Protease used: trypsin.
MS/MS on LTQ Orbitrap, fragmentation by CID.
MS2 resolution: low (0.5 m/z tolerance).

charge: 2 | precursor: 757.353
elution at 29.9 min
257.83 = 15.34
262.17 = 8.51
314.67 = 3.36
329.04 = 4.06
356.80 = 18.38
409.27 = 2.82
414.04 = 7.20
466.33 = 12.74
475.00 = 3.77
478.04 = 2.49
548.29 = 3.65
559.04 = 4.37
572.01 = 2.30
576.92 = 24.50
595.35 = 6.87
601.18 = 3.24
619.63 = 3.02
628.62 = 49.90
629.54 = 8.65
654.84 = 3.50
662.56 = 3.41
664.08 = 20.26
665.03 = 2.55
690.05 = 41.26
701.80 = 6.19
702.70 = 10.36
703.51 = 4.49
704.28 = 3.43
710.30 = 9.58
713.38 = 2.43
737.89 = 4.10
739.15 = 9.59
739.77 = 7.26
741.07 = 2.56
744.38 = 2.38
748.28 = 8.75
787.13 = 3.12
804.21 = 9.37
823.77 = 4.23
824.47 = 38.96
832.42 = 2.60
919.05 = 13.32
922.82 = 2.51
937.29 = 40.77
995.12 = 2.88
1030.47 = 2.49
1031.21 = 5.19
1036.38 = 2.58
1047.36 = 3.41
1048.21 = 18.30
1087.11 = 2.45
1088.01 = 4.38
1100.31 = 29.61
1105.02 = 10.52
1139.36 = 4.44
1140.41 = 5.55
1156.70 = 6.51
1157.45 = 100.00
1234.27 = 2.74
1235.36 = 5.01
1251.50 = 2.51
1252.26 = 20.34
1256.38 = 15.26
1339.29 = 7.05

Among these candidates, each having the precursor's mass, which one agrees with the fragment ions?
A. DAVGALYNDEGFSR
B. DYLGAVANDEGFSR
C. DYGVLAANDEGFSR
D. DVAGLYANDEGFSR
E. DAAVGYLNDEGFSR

Best fit: E
In terms of matched b and y ions, the counts are 16 for A, 15 for B, 16 for C, 14 for D and 23 for E.

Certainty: 0.99
Matched peaks: 257.83 is b3, 262.17 is y2, 329.04 is a4, 356.80 is b4, 414.04 is b5, 466.33 is y4, 559.04 is b6-H2O, 576.92 is b6, 628.62 is y11²⁺, 664.08 is y12²⁺, 690.05 is b7, 710.30 is y6, 748.28 is prec-H2O²⁺, 787.13 is b8-NH3, 804.21 is b8, 824.47 is y7, 919.05 is b9, 937.29 is y8, 1031.21 is b10-NH3, 1048.21 is b10, 1100.31 is y9, 1139.36 is y10-H2O, 1140.41 is y10-NH3, 1157.45 is y10, 1234.27 is b12-H2O, 1235.36 is b12-NH3, 1252.26 is b12, 1256.38 is y11, 1339.29 is b13